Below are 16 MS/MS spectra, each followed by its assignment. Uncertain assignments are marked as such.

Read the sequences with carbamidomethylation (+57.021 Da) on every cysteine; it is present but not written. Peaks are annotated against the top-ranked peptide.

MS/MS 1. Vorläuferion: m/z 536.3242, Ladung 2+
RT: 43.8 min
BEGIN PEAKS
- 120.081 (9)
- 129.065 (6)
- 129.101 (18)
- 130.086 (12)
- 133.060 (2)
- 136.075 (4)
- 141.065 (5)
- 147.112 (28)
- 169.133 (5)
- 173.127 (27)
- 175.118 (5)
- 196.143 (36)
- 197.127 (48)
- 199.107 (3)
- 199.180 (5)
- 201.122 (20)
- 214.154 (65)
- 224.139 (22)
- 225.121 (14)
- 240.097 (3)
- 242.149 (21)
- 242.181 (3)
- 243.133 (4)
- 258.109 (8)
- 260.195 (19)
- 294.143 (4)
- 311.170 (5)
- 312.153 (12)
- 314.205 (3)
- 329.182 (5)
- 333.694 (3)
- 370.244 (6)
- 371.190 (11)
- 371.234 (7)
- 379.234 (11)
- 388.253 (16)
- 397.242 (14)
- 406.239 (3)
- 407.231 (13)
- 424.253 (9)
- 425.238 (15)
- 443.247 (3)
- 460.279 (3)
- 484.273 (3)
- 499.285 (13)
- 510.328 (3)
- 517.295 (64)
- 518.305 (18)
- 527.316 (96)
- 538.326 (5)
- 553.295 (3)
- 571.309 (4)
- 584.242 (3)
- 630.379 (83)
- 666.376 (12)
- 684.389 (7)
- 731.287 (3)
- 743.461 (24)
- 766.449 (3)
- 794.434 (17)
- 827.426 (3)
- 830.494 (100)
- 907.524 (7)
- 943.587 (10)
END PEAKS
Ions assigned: [(147.112, "y1"), (260.195, "y2"), (388.253, "y3"), (517.295, "y4"), (630.379, "y5"), (743.461, "y6"), (830.494, "y7"), (242.149, "b2"), (329.182, "b3"), (684.389, "b6"), (129.101, "y1-H2O"), (130.086, "y1-NH3"), (370.244, "y3-H2O"), (499.285, "y4-H2O"), (224.139, "b2-H2O"), (225.121, "b2-NH3"), (311.170, "b3-H2O"), (312.153, "b3-NH3"), (424.253, "b4-H2O"), (425.238, "b4-NH3"), (666.376, "b6-H2O"), (794.434, "b7-H2O"), (907.524, "b8-H2O"), (214.154, "a2"), (527.316, "precursor-H2O++"), (173.127, "internal LS-CO"), (201.122, "internal LS"), (240.097, "internal EQ-H2O"), (243.133, "internal IE"), (258.109, "internal EQ"), (314.205, "internal LSL"), (371.190, "internal IEQ"), (443.247, "internal SLIE"), (484.273, "internal LIEQ")]
Top hit: QLSLIEQLK (0.99)

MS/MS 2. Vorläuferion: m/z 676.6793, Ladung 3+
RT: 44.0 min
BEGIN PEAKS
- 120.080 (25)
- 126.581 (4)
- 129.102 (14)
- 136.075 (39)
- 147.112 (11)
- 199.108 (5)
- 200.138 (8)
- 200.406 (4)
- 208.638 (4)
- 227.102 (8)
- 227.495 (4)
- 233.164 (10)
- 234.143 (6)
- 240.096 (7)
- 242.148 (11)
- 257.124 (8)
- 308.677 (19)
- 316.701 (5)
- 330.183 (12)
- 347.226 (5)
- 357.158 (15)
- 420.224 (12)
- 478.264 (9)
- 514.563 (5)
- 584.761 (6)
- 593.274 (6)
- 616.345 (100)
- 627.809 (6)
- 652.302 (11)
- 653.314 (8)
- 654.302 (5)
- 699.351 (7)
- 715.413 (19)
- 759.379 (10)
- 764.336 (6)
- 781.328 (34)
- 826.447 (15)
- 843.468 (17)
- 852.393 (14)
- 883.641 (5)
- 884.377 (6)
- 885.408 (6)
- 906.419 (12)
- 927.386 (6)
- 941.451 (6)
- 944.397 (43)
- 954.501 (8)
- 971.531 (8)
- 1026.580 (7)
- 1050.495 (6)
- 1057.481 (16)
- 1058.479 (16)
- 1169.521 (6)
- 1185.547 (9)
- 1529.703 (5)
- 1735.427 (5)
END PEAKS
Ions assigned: [(147.112, "y1"), (420.224, "y3"), (616.345, "y5"), (308.677, "y5++"), (715.413, "y6"), (843.468, "y7"), (971.531, "y8"), (781.328, "b7"), (944.397, "b8"), (1057.481, "b9"), (1185.547, "b10"), (593.274, "b10++"), (941.451, "b16++"), (129.102, "y1-H2O"), (826.447, "y7-NH3"), (954.501, "y8-NH3"), (199.108, "b2-NH3"), (584.761, "b10-NH3++"), (242.148, "internal LQ"), (257.124, "internal QQ"), (357.158, "internal PVC"), (120.080, "immonium F"), (136.075, "immonium Y"), (1058.479, "b9 13C")]
Top hit: KSDFSSEYLQQVPVCIK (0.90)

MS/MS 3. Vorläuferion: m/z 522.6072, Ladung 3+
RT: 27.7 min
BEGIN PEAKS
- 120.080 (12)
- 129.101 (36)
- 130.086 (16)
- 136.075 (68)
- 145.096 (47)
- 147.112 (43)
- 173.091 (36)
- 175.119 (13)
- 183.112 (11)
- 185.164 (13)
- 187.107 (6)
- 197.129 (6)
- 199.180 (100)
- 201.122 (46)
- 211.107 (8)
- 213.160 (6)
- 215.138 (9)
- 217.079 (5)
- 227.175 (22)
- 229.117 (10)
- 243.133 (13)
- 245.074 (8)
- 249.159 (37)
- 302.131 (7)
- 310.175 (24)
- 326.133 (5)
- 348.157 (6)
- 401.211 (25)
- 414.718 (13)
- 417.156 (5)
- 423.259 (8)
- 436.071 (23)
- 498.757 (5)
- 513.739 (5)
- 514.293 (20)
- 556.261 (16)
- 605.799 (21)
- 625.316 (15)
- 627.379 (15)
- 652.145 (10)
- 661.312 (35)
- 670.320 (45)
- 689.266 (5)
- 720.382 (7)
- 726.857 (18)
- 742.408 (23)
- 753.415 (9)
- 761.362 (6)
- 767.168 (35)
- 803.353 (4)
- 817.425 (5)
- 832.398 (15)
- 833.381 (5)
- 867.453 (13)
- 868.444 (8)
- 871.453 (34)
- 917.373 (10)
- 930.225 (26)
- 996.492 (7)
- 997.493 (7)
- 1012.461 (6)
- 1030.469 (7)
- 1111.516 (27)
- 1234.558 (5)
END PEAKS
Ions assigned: [(147.112, "y1"), (310.175, "y2"), (423.259, "y3"), (625.316, "y5"), (753.415, "y6"), (867.453, "y7"), (996.492, "y8"), (498.757, "y8++"), (1111.516, "y9"), (556.261, "y9++"), (605.799, "y10++"), (670.320, "y11++"), (726.857, "y12++"), (227.175, "b2"), (129.101, "y1-H2O"), (130.086, "y1-NH3"), (661.312, "y11-H2O++"), (199.180, "a2"), (201.122, "internal EV-CO"), (211.107, "internal EV-H2O"), (215.138, "internal IE-CO"), (217.079, "internal DE-CO"), (229.117, "internal EV"), (243.133, "internal IE"), (245.074, "internal DE"), (136.075, "immonium Y"), (997.493, "y8 13C")]
Top hit: LIEVDENKSDIYK (0.99)

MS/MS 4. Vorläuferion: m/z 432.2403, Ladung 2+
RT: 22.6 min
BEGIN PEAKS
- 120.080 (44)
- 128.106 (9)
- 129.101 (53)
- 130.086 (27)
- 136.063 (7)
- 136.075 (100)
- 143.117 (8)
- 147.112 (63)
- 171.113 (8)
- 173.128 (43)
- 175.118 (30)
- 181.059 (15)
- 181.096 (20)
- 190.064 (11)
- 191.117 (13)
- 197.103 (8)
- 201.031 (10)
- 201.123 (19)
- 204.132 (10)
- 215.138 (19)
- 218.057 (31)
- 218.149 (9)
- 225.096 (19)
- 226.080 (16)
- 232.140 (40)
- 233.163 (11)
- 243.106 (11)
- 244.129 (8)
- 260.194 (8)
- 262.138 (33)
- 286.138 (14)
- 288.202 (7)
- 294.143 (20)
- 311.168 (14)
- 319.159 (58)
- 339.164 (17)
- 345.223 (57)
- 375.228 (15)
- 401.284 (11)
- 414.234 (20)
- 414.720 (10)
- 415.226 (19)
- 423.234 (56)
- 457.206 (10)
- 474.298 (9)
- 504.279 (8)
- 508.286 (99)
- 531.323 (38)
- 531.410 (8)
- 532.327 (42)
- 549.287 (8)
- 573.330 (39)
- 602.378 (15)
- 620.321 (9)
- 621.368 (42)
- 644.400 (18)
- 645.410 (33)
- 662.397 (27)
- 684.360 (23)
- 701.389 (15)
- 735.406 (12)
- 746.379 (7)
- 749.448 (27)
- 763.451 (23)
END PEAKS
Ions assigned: [(175.118, "y1"), (232.140, "y2"), (345.223, "y3"), (508.286, "y4"), (621.368, "y5"), (735.406, "y6"), (243.106, "b2"), (225.096, "b2-H2O"), (226.080, "b2-NH3"), (339.164, "b3-NH3"), (423.234, "precursor-H2O++"), (504.279, "internal NIYL"), (136.075, "immonium Y")]
Top hit: QNIYLGR (0.99)

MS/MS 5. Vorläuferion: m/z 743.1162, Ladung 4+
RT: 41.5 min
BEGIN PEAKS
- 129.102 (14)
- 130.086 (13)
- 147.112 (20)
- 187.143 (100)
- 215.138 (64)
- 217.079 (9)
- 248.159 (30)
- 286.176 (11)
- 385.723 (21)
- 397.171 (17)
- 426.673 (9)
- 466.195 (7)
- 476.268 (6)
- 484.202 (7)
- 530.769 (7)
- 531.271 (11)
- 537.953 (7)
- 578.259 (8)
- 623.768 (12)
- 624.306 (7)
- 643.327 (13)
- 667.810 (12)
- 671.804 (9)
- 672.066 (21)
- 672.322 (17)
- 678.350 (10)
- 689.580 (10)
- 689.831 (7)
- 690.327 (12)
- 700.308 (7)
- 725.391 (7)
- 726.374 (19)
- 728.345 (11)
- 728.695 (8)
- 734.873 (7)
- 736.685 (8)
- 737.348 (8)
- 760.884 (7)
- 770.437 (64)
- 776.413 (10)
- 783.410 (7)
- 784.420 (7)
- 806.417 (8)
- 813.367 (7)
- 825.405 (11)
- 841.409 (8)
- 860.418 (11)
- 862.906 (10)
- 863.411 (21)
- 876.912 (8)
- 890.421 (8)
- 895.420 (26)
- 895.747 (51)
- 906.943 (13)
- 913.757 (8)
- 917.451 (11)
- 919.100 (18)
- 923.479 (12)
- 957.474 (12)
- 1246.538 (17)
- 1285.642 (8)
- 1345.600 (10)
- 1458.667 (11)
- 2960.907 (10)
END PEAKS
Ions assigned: [(147.112, "y1"), (248.159, "y2"), (776.413, "y8"), (923.479, "y9"), (530.769, "y10++"), (1285.642, "y12"), (643.327, "y12++"), (860.418, "y16++"), (895.420, "y24+++"), (919.100, "y25+++"), (215.138, "b2"), (286.176, "b3"), (129.102, "y1-H2O"), (130.086, "y1-NH3"), (187.143, "a2"), (895.747, "y24+++ 13C")]
Top hit: TLAPNNQTCHIAEFSPQHFVAATADTK (0.90)

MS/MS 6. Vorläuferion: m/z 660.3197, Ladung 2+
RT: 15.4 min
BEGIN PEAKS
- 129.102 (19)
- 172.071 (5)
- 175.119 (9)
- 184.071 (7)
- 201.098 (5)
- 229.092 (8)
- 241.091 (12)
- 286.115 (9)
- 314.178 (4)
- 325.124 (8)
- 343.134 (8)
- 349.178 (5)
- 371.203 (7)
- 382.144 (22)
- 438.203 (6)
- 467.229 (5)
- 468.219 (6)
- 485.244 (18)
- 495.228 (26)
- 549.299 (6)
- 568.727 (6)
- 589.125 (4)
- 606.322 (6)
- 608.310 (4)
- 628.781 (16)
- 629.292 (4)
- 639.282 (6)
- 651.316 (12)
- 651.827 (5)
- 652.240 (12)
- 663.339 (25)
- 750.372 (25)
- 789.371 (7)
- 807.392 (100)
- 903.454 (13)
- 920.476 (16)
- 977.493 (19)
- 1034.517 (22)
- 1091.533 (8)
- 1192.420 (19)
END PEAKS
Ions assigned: [(175.119, "y1"), (977.493, "y9"), (1034.517, "y10"), (1091.533, "y11"), (172.071, "b3"), (229.092, "b4"), (286.115, "b5"), (343.134, "b6"), (325.124, "b6-H2O"), (201.098, "a4"), (651.316, "precursor-H2O++")]
Top hit: GGGGGGFRGGRGGDR (0.90)

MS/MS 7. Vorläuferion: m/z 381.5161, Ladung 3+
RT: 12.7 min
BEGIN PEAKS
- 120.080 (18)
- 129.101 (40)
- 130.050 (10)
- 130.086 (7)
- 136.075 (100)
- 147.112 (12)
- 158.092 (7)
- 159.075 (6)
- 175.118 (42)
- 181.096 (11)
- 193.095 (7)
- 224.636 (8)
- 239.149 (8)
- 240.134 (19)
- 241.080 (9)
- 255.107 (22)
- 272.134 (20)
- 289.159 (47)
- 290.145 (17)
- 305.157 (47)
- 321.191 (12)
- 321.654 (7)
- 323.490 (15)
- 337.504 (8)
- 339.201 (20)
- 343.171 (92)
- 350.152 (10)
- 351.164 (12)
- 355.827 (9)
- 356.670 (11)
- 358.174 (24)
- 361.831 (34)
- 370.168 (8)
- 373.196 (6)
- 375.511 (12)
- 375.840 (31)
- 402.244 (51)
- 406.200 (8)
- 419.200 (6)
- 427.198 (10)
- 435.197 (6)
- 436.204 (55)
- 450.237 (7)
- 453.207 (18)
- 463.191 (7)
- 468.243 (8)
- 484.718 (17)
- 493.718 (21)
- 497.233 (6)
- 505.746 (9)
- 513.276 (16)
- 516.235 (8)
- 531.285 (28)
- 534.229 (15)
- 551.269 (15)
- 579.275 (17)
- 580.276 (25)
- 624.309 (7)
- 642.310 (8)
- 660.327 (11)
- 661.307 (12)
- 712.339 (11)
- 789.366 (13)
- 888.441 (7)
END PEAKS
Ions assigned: [(175.118, "y1"), (290.145, "y2"), (453.207, "y3"), (305.157, "y4++"), (436.204, "y6++"), (343.171, "y7+++"), (272.134, "b2"), (419.200, "b3"), (534.229, "b4"), (427.198, "b6++"), (158.092, "y1-NH3"), (435.197, "y3-H2O"), (505.746, "y7-NH3++"), (255.107, "b2-NH3"), (375.511, "precursor-H2O+++"), (375.840, "precursor-NH3+++"), (120.080, "immonium F"), (136.075, "immonium Y")]
Top hit: DRFDRYDR (0.99)

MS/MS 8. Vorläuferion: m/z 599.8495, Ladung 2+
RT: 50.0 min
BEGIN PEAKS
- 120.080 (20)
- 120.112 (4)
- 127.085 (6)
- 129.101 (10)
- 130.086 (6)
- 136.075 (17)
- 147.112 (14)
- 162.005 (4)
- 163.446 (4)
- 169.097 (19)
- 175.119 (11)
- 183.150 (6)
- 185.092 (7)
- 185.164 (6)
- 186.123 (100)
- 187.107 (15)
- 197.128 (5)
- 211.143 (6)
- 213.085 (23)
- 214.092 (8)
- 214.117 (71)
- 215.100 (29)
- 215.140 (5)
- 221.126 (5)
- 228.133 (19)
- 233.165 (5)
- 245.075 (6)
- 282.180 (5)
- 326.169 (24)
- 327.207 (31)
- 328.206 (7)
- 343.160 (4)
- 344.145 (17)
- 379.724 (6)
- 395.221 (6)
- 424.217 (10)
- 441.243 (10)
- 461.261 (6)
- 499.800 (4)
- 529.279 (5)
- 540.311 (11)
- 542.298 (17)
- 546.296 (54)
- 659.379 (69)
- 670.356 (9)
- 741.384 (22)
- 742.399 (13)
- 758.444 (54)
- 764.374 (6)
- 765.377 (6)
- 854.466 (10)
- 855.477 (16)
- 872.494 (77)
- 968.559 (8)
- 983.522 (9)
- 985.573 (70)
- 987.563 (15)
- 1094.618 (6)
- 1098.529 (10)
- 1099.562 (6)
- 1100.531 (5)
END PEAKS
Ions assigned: [(175.119, "y1"), (546.296, "y5"), (659.379, "y6"), (758.444, "y7"), (379.724, "y7++"), (872.494, "y8"), (985.573, "y9"), (214.117, "b2"), (441.243, "b4"), (540.311, "b5"), (424.217, "b4-NH3"), (186.123, "a2"), (228.133, "internal LN")]
Top hit: NVLNVLGSLNR (0.99)

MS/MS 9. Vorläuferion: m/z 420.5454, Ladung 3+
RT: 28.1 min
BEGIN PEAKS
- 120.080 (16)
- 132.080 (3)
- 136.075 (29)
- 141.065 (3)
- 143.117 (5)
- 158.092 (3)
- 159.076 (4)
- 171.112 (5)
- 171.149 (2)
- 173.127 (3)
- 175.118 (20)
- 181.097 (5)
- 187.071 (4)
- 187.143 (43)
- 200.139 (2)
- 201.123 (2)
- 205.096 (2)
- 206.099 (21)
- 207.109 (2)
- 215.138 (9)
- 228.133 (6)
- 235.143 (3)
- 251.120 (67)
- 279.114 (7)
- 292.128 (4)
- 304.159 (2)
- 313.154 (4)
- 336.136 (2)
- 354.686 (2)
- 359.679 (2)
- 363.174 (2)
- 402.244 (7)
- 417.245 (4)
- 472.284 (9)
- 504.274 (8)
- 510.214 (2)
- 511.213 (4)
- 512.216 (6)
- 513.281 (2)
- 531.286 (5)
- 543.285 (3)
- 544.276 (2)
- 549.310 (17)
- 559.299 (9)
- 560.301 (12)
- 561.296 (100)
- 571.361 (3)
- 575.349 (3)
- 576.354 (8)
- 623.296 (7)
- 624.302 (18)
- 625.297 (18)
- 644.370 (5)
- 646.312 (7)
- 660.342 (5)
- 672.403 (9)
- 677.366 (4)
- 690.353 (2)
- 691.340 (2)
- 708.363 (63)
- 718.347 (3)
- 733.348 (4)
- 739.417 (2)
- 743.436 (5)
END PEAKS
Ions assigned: [(175.118, "y1"), (402.244, "y3"), (531.286, "y4"), (646.312, "y5"), (733.348, "y6"), (187.071, "b2"), (158.092, "y1-NH3"), (513.281, "y4-H2O"), (159.076, "a2")]
Top hit: GELNLSDEQVR (0.90)

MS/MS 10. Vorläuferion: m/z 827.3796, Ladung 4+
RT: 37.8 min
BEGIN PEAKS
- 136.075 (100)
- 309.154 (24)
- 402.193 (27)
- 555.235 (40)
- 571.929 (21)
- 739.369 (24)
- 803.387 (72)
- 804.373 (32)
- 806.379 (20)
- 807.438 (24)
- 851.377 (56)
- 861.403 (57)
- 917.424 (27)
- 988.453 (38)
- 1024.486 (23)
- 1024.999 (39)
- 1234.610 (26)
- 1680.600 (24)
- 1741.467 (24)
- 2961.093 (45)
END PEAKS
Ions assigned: [(803.387, "y6"), (402.193, "y6++"), (917.424, "y7"), (988.453, "y8"), (861.403, "y15++"), (1024.486, "y18++"), (555.235, "b5"), (851.377, "b9"), (804.373, "y14-NH3++"), (309.154, "internal PGPG"), (136.075, "immonium Y")]
Top hit: M(+15.99)HGNVPGAAMYNPTQPGPGYYVANPM(+15.99)QQQR (0.60)

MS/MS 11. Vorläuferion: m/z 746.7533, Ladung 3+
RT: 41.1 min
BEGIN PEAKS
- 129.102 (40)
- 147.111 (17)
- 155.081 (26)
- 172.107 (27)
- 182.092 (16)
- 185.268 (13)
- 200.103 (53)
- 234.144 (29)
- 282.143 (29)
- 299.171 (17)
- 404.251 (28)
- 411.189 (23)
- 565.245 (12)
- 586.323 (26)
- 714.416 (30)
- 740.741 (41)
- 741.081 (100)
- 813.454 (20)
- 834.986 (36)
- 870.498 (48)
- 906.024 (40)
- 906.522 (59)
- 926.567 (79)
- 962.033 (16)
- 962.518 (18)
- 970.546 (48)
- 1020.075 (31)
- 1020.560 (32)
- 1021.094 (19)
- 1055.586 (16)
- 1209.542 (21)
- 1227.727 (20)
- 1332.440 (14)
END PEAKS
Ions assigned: [(147.111, "y1"), (234.144, "y2"), (404.251, "y4"), (926.567, "y9"), (834.986, "y16++"), (870.498, "y17++"), (906.024, "y18++"), (970.546, "y19++"), (1020.075, "y20++"), (1055.586, "y21++"), (200.103, "b2"), (299.171, "b3"), (129.102, "y1-H2O"), (962.033, "y19-NH3++"), (182.092, "b2-H2O"), (282.143, "b3-NH3"), (411.189, "b4-NH3"), (172.107, "a2"), (740.741, "precursor-H2O+++"), (741.081, "precursor-NH3+++"), (906.522, "y18++ 13C")]
Top hit: QAVEAANQSLTAKPLQIAGISK (0.90)

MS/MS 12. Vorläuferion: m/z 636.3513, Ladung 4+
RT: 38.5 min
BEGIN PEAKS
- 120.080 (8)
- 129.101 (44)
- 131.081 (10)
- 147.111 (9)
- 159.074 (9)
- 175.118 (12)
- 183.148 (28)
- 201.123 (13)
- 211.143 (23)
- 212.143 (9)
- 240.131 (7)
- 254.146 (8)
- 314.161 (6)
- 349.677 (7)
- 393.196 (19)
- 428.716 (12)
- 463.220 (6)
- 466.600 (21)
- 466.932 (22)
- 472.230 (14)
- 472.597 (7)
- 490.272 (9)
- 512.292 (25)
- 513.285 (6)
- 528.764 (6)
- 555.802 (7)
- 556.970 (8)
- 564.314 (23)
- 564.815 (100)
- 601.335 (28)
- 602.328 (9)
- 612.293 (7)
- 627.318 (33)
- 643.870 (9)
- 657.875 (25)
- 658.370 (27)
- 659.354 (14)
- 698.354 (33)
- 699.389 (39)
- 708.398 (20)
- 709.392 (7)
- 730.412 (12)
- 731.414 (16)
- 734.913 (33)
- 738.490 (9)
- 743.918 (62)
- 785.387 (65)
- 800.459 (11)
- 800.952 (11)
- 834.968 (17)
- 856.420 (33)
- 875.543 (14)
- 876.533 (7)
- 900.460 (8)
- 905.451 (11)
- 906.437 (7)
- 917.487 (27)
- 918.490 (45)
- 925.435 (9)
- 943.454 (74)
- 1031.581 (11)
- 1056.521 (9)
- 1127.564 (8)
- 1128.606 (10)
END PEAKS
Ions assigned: [(175.118, "y1"), (512.292, "y4"), (627.318, "y5"), (314.161, "y5++"), (698.354, "y6"), (349.677, "y6++"), (785.387, "y7"), (393.196, "y7++"), (856.420, "y8"), (428.716, "y8++"), (943.454, "y9"), (472.230, "y9++"), (1127.564, "y11"), (738.490, "b7"), (875.543, "b8"), (601.335, "b11++"), (657.875, "b12++"), (708.398, "b13++"), (472.597, "b13+++"), (743.918, "b14++"), (800.459, "b15++"), (925.435, "y9-H2O"), (463.220, "y9-H2O++"), (699.389, "b13-H2O++"), (734.913, "b14-H2O++"), (834.968, "b16-H2O++"), (131.081, "internal SA-CO"), (159.074, "internal SA"), (201.123, "internal IS"), (612.293, "internal PDNITA")]
Top hit: KINAVVLHPDNITAISASADSHIR (0.99)

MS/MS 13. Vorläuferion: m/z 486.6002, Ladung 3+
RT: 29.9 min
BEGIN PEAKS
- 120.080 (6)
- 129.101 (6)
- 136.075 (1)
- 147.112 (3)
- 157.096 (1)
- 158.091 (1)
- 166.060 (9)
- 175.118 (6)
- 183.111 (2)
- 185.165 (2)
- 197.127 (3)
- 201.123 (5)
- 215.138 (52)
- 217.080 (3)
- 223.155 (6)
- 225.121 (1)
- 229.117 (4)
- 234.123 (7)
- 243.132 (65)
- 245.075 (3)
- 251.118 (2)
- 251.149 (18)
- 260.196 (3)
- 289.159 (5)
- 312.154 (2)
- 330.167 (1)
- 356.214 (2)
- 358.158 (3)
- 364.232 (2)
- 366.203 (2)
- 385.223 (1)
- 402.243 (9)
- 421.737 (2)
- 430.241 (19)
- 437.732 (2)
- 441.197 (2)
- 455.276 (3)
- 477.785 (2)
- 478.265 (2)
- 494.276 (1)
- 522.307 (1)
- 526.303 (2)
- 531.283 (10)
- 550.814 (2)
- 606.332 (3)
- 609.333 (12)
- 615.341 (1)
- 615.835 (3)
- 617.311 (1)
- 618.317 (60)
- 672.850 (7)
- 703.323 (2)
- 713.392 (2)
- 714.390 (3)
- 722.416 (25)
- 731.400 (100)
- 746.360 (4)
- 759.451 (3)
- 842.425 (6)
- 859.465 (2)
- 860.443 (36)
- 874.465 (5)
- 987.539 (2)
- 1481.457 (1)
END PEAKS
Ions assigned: [(147.112, "y1"), (260.196, "y2"), (617.311, "y5"), (746.360, "y6"), (874.465, "y7"), (437.732, "y7++"), (987.539, "y8"), (494.276, "y8++"), (550.814, "y9++"), (615.341, "y10++"), (672.850, "y11++"), (229.117, "b2"), (358.158, "b3"), (478.265, "b8++"), (129.101, "y1-H2O"), (606.332, "y10-H2O++"), (201.123, "a2"), (330.167, "a3")]
Top hit: LDELLKENNELK (0.90)

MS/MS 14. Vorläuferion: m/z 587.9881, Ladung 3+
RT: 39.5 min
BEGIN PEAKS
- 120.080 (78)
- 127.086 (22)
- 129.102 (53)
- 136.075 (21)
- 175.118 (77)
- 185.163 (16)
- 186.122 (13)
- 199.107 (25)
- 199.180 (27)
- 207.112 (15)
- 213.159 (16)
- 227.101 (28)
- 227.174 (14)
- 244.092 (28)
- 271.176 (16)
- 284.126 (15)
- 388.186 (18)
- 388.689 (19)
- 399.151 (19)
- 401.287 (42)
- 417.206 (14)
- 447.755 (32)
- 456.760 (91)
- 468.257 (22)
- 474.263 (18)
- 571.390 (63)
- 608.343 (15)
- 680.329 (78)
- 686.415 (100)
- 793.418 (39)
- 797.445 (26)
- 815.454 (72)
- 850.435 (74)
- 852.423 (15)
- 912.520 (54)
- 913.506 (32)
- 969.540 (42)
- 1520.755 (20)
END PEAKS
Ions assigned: [(175.118, "y1"), (401.287, "y3"), (571.390, "y5"), (686.415, "y6"), (815.454, "y7"), (912.520, "y8"), (456.760, "y8++"), (969.540, "y9"), (468.257, "b5"), (680.329, "b7"), (793.418, "b8"), (850.435, "b9"), (271.176, "y2-NH3"), (797.445, "y7-H2O"), (447.755, "y8-H2O++"), (417.206, "b9-NH3++"), (199.107, "internal PE-CO"), (199.180, "internal II-CO"), (227.101, "internal PE"), (227.174, "internal II"), (284.126, "internal APD"), (399.151, "internal GPED")]
Top hit: KPGNAPDLGPEDGIILR (0.99)

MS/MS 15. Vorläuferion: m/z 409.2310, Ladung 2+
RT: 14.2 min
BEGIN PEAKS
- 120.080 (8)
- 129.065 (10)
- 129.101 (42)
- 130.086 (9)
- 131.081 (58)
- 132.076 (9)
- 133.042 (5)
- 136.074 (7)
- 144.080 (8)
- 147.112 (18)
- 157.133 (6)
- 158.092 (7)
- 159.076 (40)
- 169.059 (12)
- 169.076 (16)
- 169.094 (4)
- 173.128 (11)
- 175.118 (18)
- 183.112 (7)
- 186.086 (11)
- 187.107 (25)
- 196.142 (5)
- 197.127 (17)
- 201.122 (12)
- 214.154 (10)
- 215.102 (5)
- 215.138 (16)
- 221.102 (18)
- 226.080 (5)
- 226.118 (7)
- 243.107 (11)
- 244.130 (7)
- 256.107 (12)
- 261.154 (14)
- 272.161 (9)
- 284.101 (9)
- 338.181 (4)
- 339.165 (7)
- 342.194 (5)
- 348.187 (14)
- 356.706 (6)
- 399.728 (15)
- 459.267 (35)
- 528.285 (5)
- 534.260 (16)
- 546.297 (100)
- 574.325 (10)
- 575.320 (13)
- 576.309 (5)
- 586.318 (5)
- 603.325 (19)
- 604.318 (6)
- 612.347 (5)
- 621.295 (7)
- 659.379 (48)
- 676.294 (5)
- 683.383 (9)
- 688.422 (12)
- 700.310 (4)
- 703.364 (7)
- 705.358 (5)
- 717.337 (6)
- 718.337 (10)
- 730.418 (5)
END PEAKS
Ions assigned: [(175.118, "y1"), (459.267, "y4"), (546.297, "y5"), (659.379, "y6"), (730.418, "y7"), (159.076, "b2"), (272.161, "b3"), (158.092, "y1-NH3"), (528.285, "y5-H2O"), (356.706, "y7-H2O++"), (131.081, "a2"), (226.118, "internal SGV-H2O"), (244.130, "internal SGV")]
Top hit: SALSGVQR (0.99)

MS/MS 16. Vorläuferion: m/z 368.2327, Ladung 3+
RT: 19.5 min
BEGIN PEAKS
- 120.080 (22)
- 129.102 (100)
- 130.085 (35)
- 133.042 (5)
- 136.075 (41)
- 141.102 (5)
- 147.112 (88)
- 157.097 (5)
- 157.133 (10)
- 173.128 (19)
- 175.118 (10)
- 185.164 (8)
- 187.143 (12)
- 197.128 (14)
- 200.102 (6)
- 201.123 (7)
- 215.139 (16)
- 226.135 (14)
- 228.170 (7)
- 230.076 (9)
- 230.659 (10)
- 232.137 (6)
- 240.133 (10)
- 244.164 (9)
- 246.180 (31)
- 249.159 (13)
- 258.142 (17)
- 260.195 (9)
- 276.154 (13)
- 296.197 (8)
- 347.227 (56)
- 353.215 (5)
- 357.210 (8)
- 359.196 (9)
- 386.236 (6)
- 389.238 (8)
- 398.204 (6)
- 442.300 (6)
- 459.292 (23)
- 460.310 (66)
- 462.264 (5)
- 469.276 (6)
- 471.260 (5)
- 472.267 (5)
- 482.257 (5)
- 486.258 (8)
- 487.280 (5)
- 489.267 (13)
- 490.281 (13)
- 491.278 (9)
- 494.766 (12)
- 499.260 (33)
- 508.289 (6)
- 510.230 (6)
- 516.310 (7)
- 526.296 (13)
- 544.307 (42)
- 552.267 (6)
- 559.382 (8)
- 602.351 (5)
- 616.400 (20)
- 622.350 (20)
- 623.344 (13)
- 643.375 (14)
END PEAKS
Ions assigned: [(147.112, "y1"), (246.180, "y2"), (347.227, "y3"), (460.310, "y4"), (230.659, "y4++"), (559.382, "y5"), (616.400, "y6"), (228.170, "b2"), (386.236, "b4"), (487.280, "b5"), (544.307, "b6"), (643.375, "b7"), (129.102, "y1-H2O"), (130.085, "y1-NH3"), (442.300, "y4-H2O"), (469.276, "b5-H2O"), (526.296, "b6-H2O"), (459.292, "a5"), (516.310, "a6"), (157.097, "internal VG"), (173.128, "internal TV-CO"), (187.143, "internal IT-CO"), (197.128, "internal IT-H2O"), (201.123, "internal TV"), (215.139, "internal IT"), (240.133, "internal VGT-H2O"), (258.142, "internal VGT")]
Top hit: KVGTTGVITVK (0.99)

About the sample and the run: This sample is of Caenorhabditis elegans origin. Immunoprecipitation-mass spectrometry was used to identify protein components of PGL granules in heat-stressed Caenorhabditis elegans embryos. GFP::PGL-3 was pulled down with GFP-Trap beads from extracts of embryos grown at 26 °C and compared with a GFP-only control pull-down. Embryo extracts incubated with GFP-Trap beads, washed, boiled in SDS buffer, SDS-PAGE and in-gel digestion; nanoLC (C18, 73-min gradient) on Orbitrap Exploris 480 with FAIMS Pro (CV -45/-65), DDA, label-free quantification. The sample: material: embryos; treatment: heat stress (26 °C); extract: GFP-Trap immunoprecipitation. The proteins underwent trypsin digestion. Mass spectrometer Orbitrap Exploris 480, fragmentation HCD.